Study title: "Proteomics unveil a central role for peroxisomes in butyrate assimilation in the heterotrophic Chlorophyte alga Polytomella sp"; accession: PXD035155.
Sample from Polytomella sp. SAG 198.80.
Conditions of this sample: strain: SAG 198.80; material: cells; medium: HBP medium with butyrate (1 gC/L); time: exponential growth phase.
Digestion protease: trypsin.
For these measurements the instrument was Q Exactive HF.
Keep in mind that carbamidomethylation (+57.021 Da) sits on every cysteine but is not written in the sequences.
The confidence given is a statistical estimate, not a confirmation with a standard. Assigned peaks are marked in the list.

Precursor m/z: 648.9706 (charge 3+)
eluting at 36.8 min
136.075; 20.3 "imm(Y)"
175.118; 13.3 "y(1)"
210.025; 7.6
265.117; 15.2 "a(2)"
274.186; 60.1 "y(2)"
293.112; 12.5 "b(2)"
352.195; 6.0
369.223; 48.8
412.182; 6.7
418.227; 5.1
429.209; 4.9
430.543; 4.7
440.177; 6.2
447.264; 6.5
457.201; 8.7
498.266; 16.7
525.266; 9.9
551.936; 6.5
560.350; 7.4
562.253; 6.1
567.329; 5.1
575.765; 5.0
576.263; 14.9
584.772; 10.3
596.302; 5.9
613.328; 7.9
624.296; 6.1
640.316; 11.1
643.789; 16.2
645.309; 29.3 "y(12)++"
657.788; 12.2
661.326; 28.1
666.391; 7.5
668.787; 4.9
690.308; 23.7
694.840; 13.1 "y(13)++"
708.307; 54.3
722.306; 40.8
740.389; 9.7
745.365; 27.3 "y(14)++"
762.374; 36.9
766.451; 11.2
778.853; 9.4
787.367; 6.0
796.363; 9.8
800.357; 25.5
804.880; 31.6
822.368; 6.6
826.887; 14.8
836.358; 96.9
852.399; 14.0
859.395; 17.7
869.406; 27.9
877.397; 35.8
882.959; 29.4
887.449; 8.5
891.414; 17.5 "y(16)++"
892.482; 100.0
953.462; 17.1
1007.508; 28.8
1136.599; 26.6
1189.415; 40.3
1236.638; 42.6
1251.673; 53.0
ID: YEYTVPAVPGAQEIDVR with a calcium ion in place of two protons (+37.947 Da); the site is not settled, toss-up
Observed mass: 1943.890 Da